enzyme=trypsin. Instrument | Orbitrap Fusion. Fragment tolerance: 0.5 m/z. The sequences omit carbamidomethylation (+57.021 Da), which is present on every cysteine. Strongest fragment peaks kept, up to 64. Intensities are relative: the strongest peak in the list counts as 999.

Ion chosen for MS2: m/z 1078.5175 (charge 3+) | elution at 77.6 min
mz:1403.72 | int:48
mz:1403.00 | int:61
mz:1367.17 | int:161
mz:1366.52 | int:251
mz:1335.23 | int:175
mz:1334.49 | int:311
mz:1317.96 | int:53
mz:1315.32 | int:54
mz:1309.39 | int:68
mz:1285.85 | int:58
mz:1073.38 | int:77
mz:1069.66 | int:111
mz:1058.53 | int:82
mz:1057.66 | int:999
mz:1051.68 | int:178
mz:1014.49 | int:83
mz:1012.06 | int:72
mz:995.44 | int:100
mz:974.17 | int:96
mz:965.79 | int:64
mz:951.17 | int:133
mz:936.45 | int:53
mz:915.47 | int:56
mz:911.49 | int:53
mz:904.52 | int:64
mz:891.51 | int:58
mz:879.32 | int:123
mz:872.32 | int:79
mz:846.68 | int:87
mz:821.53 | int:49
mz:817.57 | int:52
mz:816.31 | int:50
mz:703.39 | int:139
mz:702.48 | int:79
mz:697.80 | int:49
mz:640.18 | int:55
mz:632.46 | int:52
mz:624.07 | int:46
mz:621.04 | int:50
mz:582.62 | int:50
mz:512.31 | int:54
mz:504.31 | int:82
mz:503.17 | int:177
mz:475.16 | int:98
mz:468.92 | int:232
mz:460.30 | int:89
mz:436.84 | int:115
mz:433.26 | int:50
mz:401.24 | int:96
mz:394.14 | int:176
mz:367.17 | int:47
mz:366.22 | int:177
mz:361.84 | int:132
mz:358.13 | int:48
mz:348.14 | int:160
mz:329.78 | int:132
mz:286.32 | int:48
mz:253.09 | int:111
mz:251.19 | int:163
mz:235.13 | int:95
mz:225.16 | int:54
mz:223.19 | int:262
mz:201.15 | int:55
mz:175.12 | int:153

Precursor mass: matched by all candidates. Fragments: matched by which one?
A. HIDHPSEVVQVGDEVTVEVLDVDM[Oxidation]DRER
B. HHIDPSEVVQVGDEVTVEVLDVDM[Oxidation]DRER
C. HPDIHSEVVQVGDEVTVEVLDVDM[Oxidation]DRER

A, that is, HIDHPSEVVQVGDEVTVEVLDVDM[Oxidation]DRER. Matching b and y ions: 20 for A, 18 for B and 17 for C.

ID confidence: secure
Peak assignments: 175.12 y(1), 460.30 y(3), 361.84 y(5)^2, 936.45 y(7), 468.92 y(7)^2, 632.46 y(10)^2, 846.68 y(14)^2, 1317.96 y(23)^2, 1366.52 y(24)^2, 995.44 y(26)^3, 251.19 b(2), 366.22 b(3), 503.17 b(4), 816.31 b(7), 915.47 b(8), 1014.49 b(9), 821.53 b(15)^2, 348.14 b(3)-H2O, 223.19 a(2), 367.17 b(3) 13C